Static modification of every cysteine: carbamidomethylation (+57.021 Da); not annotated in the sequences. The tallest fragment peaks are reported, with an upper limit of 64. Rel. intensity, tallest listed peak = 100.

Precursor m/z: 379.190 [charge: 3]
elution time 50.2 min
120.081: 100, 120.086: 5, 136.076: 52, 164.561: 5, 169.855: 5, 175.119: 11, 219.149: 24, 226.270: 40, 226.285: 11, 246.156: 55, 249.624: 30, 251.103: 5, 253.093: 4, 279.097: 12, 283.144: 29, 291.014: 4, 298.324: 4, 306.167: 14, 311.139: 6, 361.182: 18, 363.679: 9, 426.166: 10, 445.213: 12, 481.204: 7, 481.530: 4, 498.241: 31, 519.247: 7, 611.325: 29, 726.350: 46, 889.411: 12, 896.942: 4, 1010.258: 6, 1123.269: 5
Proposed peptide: VFYDLHDAR, probability 99%
Molecular formula: C52H74N14O15
Backbone bonds with an ion: 7 of 8
Protein match: 2-oxoglutarate dehydrogenase, mitochondrial (CHLRE_12g537200v5, A0A2K3D581)
Organism: Chlamydomonas reinhardtii
Residues the ladder does not order: V1-F2
Annotated peaks: 120.081 = imm(F), 246.156 = y2, 136.076 = imm(Y), 726.350 = y6, 498.241 = y4, 249.624 = y4^2+, 611.325 = y5, 283.144 = internal FY-CO, 219.149 = a2, 361.182 = y3, 306.167 = y5^2+, 889.411 = y7, 445.213 = y7^2+, 279.097 = internal YD, 175.119 = y1, 426.166 = internal FYD, 363.679 = y6^2+, 481.204 = internal DLHD, 311.139 = internal FY, 251.103 = internal YD-CO, 253.093 = internal HD

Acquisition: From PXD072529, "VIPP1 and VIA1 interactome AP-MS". Species in the dataset: Synechocystis sp. PCC 6803 and Chlamydomonas reinhardtii. The sample: extract: co-immunoprecipitation eluate, in-gel trypsin digest. The proteins were cleaved with trypsin. Which fragmentation method? HCD.